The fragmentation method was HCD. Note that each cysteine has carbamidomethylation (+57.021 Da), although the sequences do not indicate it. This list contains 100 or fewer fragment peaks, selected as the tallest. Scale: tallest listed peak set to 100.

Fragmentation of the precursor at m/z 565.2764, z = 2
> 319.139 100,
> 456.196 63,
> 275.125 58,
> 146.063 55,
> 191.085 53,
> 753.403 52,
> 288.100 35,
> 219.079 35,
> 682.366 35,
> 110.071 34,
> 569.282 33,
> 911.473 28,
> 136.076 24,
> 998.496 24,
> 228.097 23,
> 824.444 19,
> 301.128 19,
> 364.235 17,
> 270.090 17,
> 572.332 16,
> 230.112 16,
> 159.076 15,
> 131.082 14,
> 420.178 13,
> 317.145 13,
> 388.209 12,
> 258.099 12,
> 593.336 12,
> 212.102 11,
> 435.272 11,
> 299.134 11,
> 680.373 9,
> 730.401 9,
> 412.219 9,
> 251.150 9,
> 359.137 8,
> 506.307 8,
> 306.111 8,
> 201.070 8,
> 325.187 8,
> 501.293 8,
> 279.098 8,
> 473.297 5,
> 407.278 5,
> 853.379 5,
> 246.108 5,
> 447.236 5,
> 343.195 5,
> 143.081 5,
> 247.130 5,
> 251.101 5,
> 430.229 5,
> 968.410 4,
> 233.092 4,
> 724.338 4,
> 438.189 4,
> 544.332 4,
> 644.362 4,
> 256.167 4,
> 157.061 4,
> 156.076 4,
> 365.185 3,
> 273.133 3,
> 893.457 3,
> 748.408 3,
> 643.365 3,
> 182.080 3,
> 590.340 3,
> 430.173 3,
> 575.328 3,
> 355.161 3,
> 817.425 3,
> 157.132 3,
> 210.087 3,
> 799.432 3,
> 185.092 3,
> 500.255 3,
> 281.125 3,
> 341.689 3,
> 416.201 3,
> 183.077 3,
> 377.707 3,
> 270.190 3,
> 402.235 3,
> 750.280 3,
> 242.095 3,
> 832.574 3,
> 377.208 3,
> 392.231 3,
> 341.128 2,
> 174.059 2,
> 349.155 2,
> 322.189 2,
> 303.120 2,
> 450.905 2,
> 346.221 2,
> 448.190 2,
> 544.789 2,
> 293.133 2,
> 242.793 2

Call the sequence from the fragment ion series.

A precursor at m/z 565.2764 with charge 2+ means a neutral mass of 1128.538 Da.

Beginning at water plus a proton (19.018), read the y ions from the C-terminus:
y1 182.080: +163.062 = Y
y2 319.139: +137.059 = H
y3 456.196: +137.057 = H
y4 569.282: +113.086 = L/I
y5 682.366: +113.084 = L/I
y6 753.403: +71.037 = A
y7 824.444: +71.041 = A
y8 911.473: +87.029 = S
y9 998.496: +87.023 = S
Spacing between the final y ion and MH+: 131.05 = M

Reading the b ions from the N-terminus, with a proton (1.007) as the start:
b2 219.079: +218.072 = a gap consistent with A + M(+15.99), or M + S
b3 306.111: +87.032 = S
b5 448.190: +142.079 = possibly A + A

Matched peptide: MSSAALIHHY. Calculated mass: 1128.539 Da. The mass differences alone cannot distinguish L from I.

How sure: high
Matched peaks: 319.139 is y2, 456.196 is y3, 275.125 is int HH, 191.085 is a2, 753.403 is y6, 288.100 is b3-H2O, 219.079 is b2, 682.366 is y5, 110.071 is imm H, 569.282 is y4, 911.473 is y8, 136.076 is imm Y, 998.496 is y9, 228.097 is int SSA-H2O, 824.444 is y7, 301.128 is y2-H2O, 364.235 is int LIH, 230.112 is int SAA, 159.076 is int SA, 131.082 is int SA-CO, 317.145 is int SSAA, 388.209 is int IHH, 212.102 is int SAA-H2O, 435.272 is int ALIH, 251.150 is int IH, 359.137 is b4-H2O, 306.111 is b3, 201.070 is b2-H2O, 501.293 is int LIHH, 246.108 is int SSA, 447.236 is y8-H2O(2+), 343.195 is int SAAL, 143.081 is int AA, 247.130 is int HH-CO, 438.189 is y3-H2O, 256.167 is int AAL, 893.457 is y8-H2O, 182.080 is y1, 430.173 is b5-H2O, 341.689 is y5(2+), 377.208 is y6(2+), 448.190 is b5